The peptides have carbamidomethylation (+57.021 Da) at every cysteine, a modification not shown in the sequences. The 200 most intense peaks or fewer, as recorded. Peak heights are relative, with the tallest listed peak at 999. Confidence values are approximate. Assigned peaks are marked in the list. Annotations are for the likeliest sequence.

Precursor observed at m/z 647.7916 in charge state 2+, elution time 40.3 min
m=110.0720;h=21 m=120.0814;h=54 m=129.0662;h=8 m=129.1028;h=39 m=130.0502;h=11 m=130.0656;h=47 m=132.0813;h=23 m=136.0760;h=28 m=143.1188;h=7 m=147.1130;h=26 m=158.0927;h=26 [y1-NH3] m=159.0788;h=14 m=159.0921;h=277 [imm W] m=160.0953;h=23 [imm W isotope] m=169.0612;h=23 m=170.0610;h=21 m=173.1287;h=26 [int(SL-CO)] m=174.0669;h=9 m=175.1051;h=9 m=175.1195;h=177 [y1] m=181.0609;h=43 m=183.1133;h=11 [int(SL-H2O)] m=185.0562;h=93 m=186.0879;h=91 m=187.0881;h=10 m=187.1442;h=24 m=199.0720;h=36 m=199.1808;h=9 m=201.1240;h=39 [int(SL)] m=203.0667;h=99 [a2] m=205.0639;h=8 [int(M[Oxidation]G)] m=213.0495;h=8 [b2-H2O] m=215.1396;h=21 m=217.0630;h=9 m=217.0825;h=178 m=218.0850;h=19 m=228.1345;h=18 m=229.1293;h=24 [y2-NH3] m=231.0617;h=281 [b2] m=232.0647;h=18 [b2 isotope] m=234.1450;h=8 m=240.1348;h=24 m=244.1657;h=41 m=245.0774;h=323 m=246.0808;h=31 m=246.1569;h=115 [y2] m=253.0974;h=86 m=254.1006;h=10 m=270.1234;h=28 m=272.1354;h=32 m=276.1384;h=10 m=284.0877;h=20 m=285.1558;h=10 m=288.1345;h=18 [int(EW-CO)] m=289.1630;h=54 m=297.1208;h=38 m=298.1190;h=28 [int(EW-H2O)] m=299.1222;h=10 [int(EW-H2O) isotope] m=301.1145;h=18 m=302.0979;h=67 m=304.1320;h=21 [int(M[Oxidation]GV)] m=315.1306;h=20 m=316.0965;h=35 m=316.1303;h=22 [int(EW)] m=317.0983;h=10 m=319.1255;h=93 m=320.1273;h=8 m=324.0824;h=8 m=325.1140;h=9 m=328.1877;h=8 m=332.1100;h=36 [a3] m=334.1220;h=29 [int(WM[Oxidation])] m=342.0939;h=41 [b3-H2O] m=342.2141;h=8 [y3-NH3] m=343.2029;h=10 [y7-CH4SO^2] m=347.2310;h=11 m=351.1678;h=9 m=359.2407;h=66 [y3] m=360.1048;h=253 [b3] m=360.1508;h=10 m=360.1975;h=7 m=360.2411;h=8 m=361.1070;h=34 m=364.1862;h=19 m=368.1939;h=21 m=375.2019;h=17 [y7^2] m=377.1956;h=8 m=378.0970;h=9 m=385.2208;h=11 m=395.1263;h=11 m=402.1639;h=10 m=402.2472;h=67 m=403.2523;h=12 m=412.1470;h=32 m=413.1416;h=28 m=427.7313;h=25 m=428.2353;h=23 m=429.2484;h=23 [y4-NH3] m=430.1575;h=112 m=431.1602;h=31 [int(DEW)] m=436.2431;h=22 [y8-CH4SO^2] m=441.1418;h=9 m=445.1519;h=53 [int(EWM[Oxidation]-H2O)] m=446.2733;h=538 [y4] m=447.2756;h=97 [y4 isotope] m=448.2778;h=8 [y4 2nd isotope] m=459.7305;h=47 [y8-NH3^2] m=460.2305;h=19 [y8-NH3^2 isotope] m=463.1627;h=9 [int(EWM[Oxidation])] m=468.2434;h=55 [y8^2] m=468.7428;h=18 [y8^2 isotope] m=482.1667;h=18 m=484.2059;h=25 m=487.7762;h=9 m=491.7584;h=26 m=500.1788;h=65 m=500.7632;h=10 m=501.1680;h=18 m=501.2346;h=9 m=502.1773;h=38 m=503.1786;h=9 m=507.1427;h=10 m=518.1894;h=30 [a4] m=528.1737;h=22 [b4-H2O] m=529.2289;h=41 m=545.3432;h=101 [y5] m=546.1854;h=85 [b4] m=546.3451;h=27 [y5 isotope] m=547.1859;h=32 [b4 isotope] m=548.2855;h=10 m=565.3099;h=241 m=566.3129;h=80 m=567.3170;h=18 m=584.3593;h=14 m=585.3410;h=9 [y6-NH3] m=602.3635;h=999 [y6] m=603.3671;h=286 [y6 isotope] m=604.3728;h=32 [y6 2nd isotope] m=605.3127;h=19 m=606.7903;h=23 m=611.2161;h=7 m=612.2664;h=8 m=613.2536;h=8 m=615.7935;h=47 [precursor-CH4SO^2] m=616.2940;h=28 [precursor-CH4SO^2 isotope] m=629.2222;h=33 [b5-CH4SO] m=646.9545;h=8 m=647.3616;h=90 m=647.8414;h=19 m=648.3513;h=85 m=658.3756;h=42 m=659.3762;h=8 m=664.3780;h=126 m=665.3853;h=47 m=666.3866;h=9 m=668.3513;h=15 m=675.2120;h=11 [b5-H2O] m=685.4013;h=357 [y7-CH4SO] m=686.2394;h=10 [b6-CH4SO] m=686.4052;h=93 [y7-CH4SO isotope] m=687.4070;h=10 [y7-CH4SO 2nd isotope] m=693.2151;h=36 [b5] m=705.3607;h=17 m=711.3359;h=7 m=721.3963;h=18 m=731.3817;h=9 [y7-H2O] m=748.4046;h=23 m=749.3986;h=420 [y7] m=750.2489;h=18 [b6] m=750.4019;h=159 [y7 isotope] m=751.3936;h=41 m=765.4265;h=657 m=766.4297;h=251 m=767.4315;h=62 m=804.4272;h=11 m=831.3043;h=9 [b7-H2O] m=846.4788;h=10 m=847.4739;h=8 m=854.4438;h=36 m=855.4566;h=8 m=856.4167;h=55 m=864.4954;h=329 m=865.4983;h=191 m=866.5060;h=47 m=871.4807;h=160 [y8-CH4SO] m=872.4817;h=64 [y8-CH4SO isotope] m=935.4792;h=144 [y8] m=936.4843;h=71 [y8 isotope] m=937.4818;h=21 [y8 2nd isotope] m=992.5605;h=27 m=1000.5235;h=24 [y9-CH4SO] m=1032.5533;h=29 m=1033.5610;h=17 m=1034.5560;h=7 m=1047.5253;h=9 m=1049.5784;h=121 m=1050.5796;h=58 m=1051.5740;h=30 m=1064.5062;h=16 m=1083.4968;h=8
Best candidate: DDEWM[Oxidation]GVSLAR
Conf.: very high
Modified residues: oxidation on M5; Molecular formula: C54H83N15O20S; Theoretical neutral mass: 1293.5660 Da; Error: +2.1 ppm; Matched intensity: 52%; Observed mass: 1293.569 Da; Residues whose order the peaks leave open: none
Another precursor seems to contribute: DEGQVTVYINR [z=2] - 245.08 is b2 | 289.16 is y2 | 302.10 is b3 | 402.25 is y3 | 430.16 is b4 | 529.23 is b5 | 565.31 is y4 | 664.38 is y5 | 765.43 is y6 | 864.50 is y7 | 992.56 is y8 | 1049.58 is y9

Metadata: Organism(s): Homo sapiens. Proteins were subjected to digestion with trypsin. Fragmentation method: HCD.